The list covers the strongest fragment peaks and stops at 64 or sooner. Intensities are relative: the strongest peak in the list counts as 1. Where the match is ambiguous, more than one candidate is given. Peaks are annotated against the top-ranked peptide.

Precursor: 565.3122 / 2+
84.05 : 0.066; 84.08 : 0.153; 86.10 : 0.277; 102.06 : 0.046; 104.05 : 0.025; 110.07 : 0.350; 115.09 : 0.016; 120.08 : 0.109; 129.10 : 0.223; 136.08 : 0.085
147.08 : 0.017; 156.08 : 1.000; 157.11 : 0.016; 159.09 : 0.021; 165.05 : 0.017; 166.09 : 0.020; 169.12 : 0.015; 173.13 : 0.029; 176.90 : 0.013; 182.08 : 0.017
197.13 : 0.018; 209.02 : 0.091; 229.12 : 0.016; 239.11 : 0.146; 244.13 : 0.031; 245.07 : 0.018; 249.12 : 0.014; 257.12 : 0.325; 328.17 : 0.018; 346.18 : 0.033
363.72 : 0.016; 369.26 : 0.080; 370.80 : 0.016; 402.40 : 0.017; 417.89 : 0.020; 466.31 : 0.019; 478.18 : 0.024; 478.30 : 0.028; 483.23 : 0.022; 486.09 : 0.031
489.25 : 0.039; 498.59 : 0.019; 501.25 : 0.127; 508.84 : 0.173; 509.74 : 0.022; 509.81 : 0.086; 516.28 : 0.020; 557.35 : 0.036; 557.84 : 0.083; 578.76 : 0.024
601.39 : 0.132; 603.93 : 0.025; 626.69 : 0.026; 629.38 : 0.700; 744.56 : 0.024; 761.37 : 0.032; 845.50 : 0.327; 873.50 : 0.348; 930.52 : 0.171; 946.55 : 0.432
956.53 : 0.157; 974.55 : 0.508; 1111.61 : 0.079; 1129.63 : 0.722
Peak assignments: 156.08 [y1 +H], 257.12 [y2 +T], 501.25 [y4 +PF], 761.37 [y6 +PY], 369.26 [b3 +RVL], 466.31 [b4 +P], 629.38 [b5 +Y], 363.72 [b6(2+) +P], 873.50 [b7 +F], 974.55 [b8 +T], 239.11 [y2-18], 483.23 [y4-18], 956.53 [b8-18], 601.39 [a5], 845.50 [a7], 946.55 [a8], 249.12 [FT internal], 328.17 [PFT-18 internal], 346.18 [PFT internal], 86.10 [Imm-L/I], 110.07 [Imm-H], 120.08 [Imm-F], 136.08 [Imm-Y]
ID: RVLPYPFTH
Confidence: confident
Molecular formula: C55H80N14O12
Monoisotopic mass: 1128.6080 Da
Error: +1.6 ppm
Bonds covered: 6 of 8
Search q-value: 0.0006
Protein: U3 small nucleolar RNA-associated protein 14 homolog A (UTP14A, Q9BVJ6)
Location: 683-691
Species: Homo sapiens
Neutral mass: 1128.610 Da
Order taken from the database: R1-L3

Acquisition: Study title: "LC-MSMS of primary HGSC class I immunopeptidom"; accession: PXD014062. Sampled organism(s): Homo sapiens. Sample details: material: ovarian tumor tissue; clinical group: high-grade serous ovarian carcinoma; extract: MHC class I immunoprecipitated peptides (W6/32). Note that the peptides were measured with no protease digestion. The data come from Q Exactive HF.